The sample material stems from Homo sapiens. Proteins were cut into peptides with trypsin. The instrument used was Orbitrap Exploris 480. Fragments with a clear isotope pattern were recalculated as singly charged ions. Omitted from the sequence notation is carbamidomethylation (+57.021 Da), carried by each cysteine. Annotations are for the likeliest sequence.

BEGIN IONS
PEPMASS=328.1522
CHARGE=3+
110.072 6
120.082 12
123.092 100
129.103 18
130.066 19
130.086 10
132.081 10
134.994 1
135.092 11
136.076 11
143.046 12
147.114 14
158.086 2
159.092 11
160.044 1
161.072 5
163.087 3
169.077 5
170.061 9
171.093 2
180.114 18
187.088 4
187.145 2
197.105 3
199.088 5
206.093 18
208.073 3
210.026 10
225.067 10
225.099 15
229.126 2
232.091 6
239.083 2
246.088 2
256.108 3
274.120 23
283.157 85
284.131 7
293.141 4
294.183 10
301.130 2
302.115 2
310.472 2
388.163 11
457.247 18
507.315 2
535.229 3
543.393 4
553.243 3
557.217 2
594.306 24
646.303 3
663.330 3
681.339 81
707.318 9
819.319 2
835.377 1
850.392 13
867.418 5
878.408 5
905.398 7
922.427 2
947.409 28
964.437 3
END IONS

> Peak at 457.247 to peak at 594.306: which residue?
Observed 137.059, residue mass 137.059, matched to histidine (H).

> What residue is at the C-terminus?
Lysine, i.e. K.

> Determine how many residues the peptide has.
Length: 7 residues.

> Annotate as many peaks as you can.
147.114  y1
294.183  y2
457.247  y3
229.126  y3(2+)
594.306  y4
681.339  y5
867.418  y6
302.115  b2
129.103  y1-H2O
130.086  y1-NH3
663.330  y5-H2O
850.392  y6-NH3
274.120  a2
388.163  internal SHY
535.229  internal SHYF
110.072  imm(H)
120.082  imm(F)
136.076  imm(Y)
159.092  imm(W)

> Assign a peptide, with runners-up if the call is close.
DWSHYFK
Reliability: 99%
Runners-up: none found

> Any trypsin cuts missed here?
No.